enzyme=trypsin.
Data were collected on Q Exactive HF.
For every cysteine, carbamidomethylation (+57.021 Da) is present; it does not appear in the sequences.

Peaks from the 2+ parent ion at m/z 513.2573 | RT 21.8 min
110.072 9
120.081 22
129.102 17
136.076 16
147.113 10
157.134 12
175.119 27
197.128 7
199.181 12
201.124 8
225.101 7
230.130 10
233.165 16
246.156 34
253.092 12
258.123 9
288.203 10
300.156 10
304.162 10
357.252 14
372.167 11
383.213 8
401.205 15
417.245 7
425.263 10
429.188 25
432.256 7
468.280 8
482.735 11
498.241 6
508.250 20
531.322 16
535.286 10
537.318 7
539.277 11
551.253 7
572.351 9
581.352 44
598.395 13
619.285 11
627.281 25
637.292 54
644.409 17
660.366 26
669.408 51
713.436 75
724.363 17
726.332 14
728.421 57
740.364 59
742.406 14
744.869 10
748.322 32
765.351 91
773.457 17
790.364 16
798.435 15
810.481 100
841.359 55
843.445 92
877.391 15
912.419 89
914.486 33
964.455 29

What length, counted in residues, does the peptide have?
Its length is 8 residues.

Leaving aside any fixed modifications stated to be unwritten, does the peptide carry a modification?
No, nothing to report.

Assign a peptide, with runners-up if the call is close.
{"IFQEFDAR": 0.99}

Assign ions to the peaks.
- 175.119: y1
- 246.156: y2
- 508.250: y4
- 637.292: y5
- 765.351: y6
- 912.419: y7
- 619.285: y5-H2O
- 748.322: y6-NH3
- 233.165: a2
- 120.081: Imm-F

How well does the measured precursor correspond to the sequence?
Theory gives m/z 513.2562; the error is then +2.2 ppm.

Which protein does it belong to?
EF-hand domain-containing protein (PPAR00522_LOCUS13094, A0A7S0V167, Polytomella parva), residues 87 to 94.

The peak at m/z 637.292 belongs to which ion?
m/z 637.292 is y5: the last 5 residues (EFDAR), charge 1+.